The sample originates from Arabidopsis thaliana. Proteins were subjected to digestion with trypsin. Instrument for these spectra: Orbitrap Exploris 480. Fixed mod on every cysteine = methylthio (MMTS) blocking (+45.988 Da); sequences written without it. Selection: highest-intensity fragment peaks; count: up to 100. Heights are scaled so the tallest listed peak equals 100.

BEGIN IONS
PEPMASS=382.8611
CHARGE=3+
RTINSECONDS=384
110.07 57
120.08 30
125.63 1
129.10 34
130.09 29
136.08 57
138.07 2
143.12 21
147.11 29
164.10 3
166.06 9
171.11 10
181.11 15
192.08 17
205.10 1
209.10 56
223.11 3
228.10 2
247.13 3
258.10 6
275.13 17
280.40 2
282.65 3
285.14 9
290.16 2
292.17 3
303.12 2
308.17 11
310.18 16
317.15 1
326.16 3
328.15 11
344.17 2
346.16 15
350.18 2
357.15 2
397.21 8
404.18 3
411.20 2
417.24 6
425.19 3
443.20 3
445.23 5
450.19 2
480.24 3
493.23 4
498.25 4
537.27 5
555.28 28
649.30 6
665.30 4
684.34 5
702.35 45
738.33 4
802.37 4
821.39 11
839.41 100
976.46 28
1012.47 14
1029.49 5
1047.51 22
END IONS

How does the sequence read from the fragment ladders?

For the precursor at m/z 382.8611 in charge state 3+, the neutral mass is 1145.561 Da.

y ions: C-terminus first, starting mass water plus a proton (19.018):
y1 147.11: +128.09 = K
y2 310.18: +163.07 = Y
y3 397.21: +87.03 = S
y4 498.25: +101.04 = T
y5 555.28: +57.03 = G
y6 702.35: +147.07 = F
y7 839.41: +137.06 = H
y8 976.46: +137.05 = H
The whole peptide (MH+) lies 170.11 above the last y ion, matching a gap consistent with A + V, or G + L/I

The b-ion series, read from the N-terminus, with a start of 1.007 (one proton):
b ion 308.17: +307.16 = an unresolved gap
b ion 445.23: +137.06 = H

Putting the steps together: (170.11 Da)HHFGTSYK. This is not a full sequence.

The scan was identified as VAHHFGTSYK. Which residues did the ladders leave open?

170.11 = VA (calculated 170.106)
Calculated mass 1145.562 Da; observed 1145.561 Da.

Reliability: 99%
Assigned peaks:
110.07,H immonium
120.08,F immonium
129.10,y(1)-H2O
130.09,y(1)-NH3
136.08,Y immonium
143.12,a(2)
147.11,y(1)
181.11,int(AH-CO)
205.10,int(FG)
209.10,int(AH)
247.13,int(HH-CO)
275.13,int(HH)
285.14,int(HF)
290.16,b(3)-H2O
292.17,y(2)-H2O
308.17,b(3)
310.18,y(2)
326.16,y(8)(3+)
346.16,int(AHH)
397.21,y(3)
411.20,y(7)-H2O(2+)
417.24,a(4)
443.20,int(HFGT)
445.23,b(4)
493.23,int(AHHF)
498.25,y(4)
537.27,y(5)-H2O
555.28,y(5)
684.34,y(6)-H2O
702.35,y(6)
821.39,y(7)-H2O
839.41,y(7)
976.46,y(8)
1029.49,y(9)-H2O